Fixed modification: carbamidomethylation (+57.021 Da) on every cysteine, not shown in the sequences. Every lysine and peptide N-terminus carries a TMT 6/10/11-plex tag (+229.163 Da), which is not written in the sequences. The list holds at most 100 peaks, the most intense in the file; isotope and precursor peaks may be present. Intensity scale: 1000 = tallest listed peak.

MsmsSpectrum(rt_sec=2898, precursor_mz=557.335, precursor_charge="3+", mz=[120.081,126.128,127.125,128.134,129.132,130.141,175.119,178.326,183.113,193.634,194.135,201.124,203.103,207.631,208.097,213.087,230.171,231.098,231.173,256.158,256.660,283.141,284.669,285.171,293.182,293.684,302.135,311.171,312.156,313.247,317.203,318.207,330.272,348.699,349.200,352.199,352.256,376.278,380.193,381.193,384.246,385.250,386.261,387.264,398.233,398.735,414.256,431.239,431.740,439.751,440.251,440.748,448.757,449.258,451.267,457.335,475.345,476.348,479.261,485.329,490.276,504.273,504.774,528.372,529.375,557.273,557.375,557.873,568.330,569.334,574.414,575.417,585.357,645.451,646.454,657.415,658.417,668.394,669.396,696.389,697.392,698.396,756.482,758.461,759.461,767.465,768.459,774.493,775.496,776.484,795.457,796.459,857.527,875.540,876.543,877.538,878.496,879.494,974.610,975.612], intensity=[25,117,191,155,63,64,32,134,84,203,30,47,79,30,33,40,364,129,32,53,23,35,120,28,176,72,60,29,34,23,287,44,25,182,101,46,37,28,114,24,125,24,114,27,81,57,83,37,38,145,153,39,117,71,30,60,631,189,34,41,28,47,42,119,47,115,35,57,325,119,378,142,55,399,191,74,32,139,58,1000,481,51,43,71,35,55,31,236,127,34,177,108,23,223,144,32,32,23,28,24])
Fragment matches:
475.345 → y2 +KV
574.414 → y3 +V
645.451 → y4 +A
774.493 → y5 +E
875.540 → y6 +T
974.610 → y7 +V
317.203 → b1 +S
414.256 → b2 +P
568.330 → b4 +PG
696.389 → b5 +Q
795.457 → b6 +V
457.335 → y2-H2O
756.482 → y5-H2O
857.527 → y6-H2O
668.394 → y11-H2O(2+)
878.496 → b7-H2O
386.261 → a2
767.465 → a6
183.113 → int VT-H2O
201.124 → int VT
203.103 → int TE-CO
213.087 → int TE-H2O
231.098 → int TE
283.141 → int PGQ
302.135 → int TEA
380.193 → int PPGQ
479.261 → int PPGQV
528.372 → int AVK
657.415 → int EAVK
230.171 → tag ion
126.128 → tag reporter
127.125 → tag reporter
128.134 → tag reporter
129.132 → tag reporter
130.141 → tag reporter
231.173 → tag ion isotope
318.207 → b1 isotope
387.264 → a2 isotope
476.348 → y2 isotope
529.375 → int AVK isotope
569.334 → b4 isotope
575.417 → y3 isotope
646.454 → y4 isotope
658.417 → int EAVK isotope
697.392 → b5 isotope
698.396 → b5 2nd isotope
775.496 → y5 isotope
796.459 → b6 isotope
876.543 → y6 isotope
879.494 → b7-H2O isotope
975.612 → y7 isotope
Potential peptides:
- SPPGQVTEAVKV	0.99
Modifications: only the fixed ones; Elemental formula: C69[13C]8H130N16[15N]2O22; Explained intensity: 72%; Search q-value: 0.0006; Protein match: Aldo-keto reductase family 1 member B1 (AKR1B1, P15121); Specificity: one end was not made by the enzyme; Residues whose order the peaks leave open: P3-G4, K11-V12

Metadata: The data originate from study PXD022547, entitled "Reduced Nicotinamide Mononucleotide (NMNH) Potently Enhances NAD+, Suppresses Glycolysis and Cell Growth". Species of origin: Homo sapiens. The study tests whether reduced nicotinamide mononucleotide (NMNH) raises NAD+ and NADH more strongly than NMN and how it affects glycolysis, the TCA cycle and cell growth. Proteomics of human cultured cells treated with NMNH or control used TMT sixplex labelling, so each run holds a mix of conditions, apparently split into HPLC fractions. Recorded for this sample: material: cultured cells. Digestion: trypsin. Recorded with HCD fragmentation (instrument: Orbitrap Fusion Lumos).